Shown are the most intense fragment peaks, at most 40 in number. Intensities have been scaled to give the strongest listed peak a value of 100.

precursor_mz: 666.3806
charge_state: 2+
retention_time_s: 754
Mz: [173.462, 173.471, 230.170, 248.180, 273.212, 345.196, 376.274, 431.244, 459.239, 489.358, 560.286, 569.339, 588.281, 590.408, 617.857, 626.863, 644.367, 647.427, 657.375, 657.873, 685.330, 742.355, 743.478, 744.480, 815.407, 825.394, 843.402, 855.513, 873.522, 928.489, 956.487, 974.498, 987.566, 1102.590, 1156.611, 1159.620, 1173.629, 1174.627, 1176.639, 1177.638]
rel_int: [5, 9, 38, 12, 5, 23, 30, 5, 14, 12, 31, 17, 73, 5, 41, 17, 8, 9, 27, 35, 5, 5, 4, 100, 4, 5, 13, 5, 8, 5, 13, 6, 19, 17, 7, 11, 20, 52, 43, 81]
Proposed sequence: (+229.16)-DNEPGTLK(+229.16) [0.99]
Precursor mass error: -2.4 ppm; Explained intensity: 58%; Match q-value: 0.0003; Protein's organism: Chaetomium thermophilum; Residues whose order the peaks leave open: none
Peak assignments: cleaved tag 230.17 | b1 345.20 | y1 376.27 | a2 431.24 | b2 459.24 | y2 489.36 | a3 560.29 | b3 588.28 | y3 590.41 | y4 647.43 | precursor-H2O²⁺ 657.38 | precursor-NH3²⁺ 657.87 | b4 685.33 | b5 742.36 | y5 744.48 | a6 815.41 | b6-H2O 825.39 | b6 843.40 | y6-H2O 855.51 | y6 873.52 | a7 928.49 | b7 956.49 | y7 987.57

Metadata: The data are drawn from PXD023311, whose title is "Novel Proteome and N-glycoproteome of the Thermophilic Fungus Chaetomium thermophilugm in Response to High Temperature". Species: Thermochaetoides thermophila. Sample details: strain: CGMCC 3.17990; material: mycelium; medium: CCM medium; time: 3 days growth; temperature: 30, 50 and 55 °C mixed in one TMT set; fraction: 6. Proteins were digested with trypsin. Precursors were fragmented using HCD; instrument: Q Exactive Plus.